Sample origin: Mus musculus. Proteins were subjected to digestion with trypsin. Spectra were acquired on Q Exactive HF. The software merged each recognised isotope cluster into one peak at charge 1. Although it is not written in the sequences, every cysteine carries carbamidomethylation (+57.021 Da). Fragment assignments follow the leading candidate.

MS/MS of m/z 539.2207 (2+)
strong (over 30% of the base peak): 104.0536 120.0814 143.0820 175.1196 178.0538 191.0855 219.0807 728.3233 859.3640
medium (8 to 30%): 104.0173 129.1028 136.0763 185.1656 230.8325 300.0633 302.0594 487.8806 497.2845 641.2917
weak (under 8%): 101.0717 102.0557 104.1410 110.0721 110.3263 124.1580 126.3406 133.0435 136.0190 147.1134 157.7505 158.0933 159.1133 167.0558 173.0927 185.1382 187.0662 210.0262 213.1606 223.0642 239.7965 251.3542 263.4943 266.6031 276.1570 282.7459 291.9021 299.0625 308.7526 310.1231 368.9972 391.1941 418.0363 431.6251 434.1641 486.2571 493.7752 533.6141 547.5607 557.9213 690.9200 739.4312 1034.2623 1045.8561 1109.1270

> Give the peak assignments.
175.1196 y1 | 391.1941 y3 | 641.2917 y5 | 728.3233 y6 | 859.3640 y7 | 219.0807 b2 | 158.0933 y1-NH3 | 191.0855 a2 | 104.0536 immonium M | 136.0763 immonium Y

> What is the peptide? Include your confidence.
SMMSSYTDR (very high)

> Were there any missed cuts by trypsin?
Zero.

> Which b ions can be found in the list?
b2.